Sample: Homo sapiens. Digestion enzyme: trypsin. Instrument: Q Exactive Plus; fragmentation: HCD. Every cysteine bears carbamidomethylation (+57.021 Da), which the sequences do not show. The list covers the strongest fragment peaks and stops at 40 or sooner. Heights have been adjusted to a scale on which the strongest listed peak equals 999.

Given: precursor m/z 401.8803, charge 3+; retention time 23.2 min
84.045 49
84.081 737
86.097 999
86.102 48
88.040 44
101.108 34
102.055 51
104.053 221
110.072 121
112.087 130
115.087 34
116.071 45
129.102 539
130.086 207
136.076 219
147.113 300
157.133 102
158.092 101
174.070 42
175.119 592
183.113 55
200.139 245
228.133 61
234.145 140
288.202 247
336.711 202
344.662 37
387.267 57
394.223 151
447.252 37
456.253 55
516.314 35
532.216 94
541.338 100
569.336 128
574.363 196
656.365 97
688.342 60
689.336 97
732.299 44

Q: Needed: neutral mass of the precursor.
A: The m/z less the proton mass (1.00728), all multiplied by 3, is 1202.619 Da.

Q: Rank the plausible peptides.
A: MREDREVLR
Assignment confidence: 0.99

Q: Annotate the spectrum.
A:
84.045: imm(E-18)
86.097: imm(L/I)
88.040: imm(D)
102.055: imm(E)
104.053: imm(M)
112.087: imm(R-17)
158.092: y1-17
175.119: y1
288.202: y2
336.711: y5^2+
344.662: b5^2+
387.267: y3
394.223: y6^2+
516.314: y4
532.216: b4

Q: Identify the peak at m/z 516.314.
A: That peak, m/z 516.314, is y4: the last 4 residues (EVLR), charge 1+.